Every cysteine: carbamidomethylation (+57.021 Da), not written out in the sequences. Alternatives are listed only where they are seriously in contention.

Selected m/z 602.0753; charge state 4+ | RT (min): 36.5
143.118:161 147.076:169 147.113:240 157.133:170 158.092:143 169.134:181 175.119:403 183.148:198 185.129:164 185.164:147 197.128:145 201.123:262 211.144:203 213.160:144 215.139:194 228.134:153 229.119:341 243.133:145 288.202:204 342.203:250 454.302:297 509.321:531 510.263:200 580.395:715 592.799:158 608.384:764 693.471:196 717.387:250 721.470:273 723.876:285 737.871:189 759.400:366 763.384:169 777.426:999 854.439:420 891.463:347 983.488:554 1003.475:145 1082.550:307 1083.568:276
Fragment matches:
175.12	y1
288.20	y2
717.39	y6
854.44	y7
983.49	y8
1082.55	y9
509.32	b5
608.38	b6
721.47	b7
158.09	y1-NH3
580.40	a6
693.47	a7
342.20	internal EIV
Proposed sequence: RPVVGVLSTGDEIVEHDKGELR [probable]
Mods: none
Calculated monoisotopic mass: 2404.2710 Da
Precursor error: +0.4 ppm
Bonds covered: 9 of 21
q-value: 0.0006
Source protein: Gephyrin (MMYC01_200150, A0A150AS58)
Residues: 435-456
Protein's organism: Madurella mycetomatis
Order not fixed by the main ion series: R1-G5, S8-I13, D17-E20

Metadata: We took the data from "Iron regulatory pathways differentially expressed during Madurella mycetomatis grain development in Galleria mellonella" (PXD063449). The sample was prepared from Madurella mycetomatis. Conditions of this sample: strain: MM55; material: mycelia; treatment: iron limitation; time: 7 days; medium: iron-deplete yeast nitrogen base with glucose and glutamine, pH 6.5; extract: SDS lysate, FASP tryptic digest. Proteins were digested with trypsin. Instrument and fragmentation method: Q Exactive, HCD.